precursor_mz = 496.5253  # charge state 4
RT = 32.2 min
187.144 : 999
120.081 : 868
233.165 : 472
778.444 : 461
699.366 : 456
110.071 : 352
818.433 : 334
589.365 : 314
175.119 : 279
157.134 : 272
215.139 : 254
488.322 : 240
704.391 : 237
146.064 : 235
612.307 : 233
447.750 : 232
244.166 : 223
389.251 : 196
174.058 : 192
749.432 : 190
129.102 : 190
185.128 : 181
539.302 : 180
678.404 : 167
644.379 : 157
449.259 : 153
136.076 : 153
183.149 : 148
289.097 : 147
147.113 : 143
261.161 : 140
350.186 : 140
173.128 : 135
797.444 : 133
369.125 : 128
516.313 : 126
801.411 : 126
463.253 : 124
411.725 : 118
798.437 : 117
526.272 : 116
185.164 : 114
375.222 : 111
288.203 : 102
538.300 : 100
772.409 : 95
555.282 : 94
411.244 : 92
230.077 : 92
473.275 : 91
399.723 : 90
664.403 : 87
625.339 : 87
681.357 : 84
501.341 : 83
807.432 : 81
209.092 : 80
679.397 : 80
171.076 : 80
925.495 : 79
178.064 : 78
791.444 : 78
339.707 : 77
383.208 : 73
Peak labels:
147.113,y1
244.166,y2
473.275,y5
699.366,y7
350.186,y7 2+
261.161,b2
798.437,b7
399.723,b7 2+
129.102,y1-H2O
681.357,y7-H2O
233.165,a2
110.071,Imm-H
120.081,Imm-F
Peptide matches: {"FLVTSHIHLHVPEGATPK": 0.90}
Modifications: none
Molecular formula: C92H143N25O24
Organism: Bos taurus

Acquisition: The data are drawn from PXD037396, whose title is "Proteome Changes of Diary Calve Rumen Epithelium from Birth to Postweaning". The material is from Bos taurus. Sample details: strain: Holstein; material: rumen epithelium. Digestion protease: trypsin. Note that the data were acquired on Q Exactive HF with HCD fragmentation.